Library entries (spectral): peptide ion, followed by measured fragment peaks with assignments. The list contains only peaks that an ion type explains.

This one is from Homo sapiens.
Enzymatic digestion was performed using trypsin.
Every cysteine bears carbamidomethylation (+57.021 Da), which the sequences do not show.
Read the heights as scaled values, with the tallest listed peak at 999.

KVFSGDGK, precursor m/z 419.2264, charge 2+
(610.286, 999) y6
(709.355, 688) y7
(204.135, 477) y2
(837.449, 422) p
(463.218, 339) y5
(634.324, 168) b6
(376.184, 114) y4
(407.158, 114) internal-FSGD
(592.276, 92) y6-18
(147.114, 84) y1
(691.343, 79) b7
(186.125, 64) y2-18
(211.145, 59) b2-17
(319.164, 52) y3
(210.162, 41) b2-18
(228.173, 41) b2
(445.207, 34) y5-18
(200.177, 28) a2
(187.108, 24) y2-17
(617.300, 23) b6-17
(357.232, 21) b3-18
(317.111, 17) internal-SGDG
(375.241, 15) b3
(358.173, 15) y4-18
Chance of being right: 0.99

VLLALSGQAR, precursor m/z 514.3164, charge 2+
(702.393, 999) y7
(815.477, 998) y8
(518.272, 641) y5
(631.353, 608) y6
(213.161, 584) b2
(185.166, 475) a2
(431.239, 203) y4
(326.246, 161) b3
(185.130, 123) internal-LA
(157.134, 120) internal-LA-28
(397.282, 89) b4
(298.215, 65) internal-LLA
(175.120, 45) y1
Chance of being right: 0.99

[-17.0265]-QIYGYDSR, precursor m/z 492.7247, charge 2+
(597.264, 999) y5
(262.153, 398) y2
(377.179, 205) y3
(175.120, 169) y1
(197.130, 160) a2
(760.333, 140) y6
(540.245, 138) y4
(388.185, 40) b3
(245.120, 38) y2-17
Chance of being right: 0.99